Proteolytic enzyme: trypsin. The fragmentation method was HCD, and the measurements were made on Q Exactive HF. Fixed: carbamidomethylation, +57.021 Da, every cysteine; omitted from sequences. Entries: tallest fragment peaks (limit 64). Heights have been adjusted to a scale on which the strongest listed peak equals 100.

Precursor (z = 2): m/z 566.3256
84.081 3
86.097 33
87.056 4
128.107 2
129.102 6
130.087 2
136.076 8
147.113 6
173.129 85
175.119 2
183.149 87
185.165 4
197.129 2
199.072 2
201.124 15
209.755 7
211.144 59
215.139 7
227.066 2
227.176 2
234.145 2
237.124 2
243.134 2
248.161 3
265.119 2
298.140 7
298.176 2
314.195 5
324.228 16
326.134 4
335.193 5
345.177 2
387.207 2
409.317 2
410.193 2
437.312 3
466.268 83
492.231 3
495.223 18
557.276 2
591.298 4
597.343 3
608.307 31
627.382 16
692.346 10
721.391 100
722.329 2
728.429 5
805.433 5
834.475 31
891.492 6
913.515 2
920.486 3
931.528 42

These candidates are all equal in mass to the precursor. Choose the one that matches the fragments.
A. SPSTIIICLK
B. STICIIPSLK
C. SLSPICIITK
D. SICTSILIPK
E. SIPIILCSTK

Choose E, SIPIILCSTK. The b and y ion matches total 1 for A, 1 for B, 5 for C, 4 for D and 11 for E.

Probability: 99%
Fragment ions:
- 721.391: y6
- 183.149: int. IP-CO
- 173.129: a2
- 466.268: y8^2
- 211.144: int. IP
- 931.528: y8
- 86.097: imm. L/I
- 608.307: y5
- 834.475: y7
- 495.223: y4
- 324.228: int. IPI
- 201.124: b2
- 129.102: y1-H2O
- 147.113: y1
- 335.193: y3
- 437.312: int. IPII
- 597.343: int. PIILC
- 84.081: imm. K-NH3
- 248.161: y2
- 130.087: y1-NH3
- 387.207: int. ILC
- 913.515: y8-H2O
- 298.176: b3
- 227.176: int. II